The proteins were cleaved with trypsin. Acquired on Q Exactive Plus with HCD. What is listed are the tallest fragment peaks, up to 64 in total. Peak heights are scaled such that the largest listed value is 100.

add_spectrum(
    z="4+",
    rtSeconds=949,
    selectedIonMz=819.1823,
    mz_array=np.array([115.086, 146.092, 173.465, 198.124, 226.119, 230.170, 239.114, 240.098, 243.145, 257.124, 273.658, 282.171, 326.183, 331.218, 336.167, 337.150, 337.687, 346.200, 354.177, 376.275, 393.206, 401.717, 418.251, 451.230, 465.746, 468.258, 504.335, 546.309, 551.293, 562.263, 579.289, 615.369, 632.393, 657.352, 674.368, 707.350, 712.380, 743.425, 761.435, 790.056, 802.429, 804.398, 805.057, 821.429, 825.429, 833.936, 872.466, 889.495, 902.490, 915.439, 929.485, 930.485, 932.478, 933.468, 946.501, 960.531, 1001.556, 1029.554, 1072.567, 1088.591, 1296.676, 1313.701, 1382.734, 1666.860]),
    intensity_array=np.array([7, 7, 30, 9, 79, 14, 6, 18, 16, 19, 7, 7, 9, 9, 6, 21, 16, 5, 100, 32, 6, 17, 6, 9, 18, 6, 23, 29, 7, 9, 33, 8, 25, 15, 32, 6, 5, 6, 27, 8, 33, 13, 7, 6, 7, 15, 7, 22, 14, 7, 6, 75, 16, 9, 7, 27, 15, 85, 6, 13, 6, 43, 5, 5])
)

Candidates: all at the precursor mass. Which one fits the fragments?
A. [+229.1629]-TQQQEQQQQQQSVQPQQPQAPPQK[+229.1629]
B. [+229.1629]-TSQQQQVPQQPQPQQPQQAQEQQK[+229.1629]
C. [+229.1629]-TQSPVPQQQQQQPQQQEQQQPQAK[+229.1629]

It's B: [+229.1629]-TSQQQQVPQQPQPQQPQQAQEQQK[+229.1629]. How many b and y ions match? 3 for A, 20 for B and 7 for C.

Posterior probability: 99%
Annotation: int. PQ-CO (198.124) | int. PQ (226.119) | cleaved tag (230.170) | int. QQ (257.124) | b1+ (331.218) | int. PQQ (354.177) | y1+ (376.275) | b2+ (418.251) | int. PQQP (451.230) | y2+ (504.335) | b3+ (546.309) | int. PQQPQ (579.289) | y3-NH3+ (615.369) | y3+ (632.393) | y9++ (657.352) | b4+ (674.368) | int. PQQPQQ (707.350) | y10-H2O++ (712.380) | y4-H2O+ (743.425) | y4+ (761.435) | b5+ (802.429) | y12-NH3++ (825.429) | y12++ (833.936) | y5-NH3+ (872.466) | y5+ (889.495) | a6+ (902.490) | b6+ (930.485) | y14++ (946.501) | y6+ (960.531) | a7+ (1001.556) | b7+ (1029.554) | y7+ (1088.591) | y9-NH3+ (1296.676) | y9+ (1313.701) | b10+ (1382.734) | y12+ (1666.860)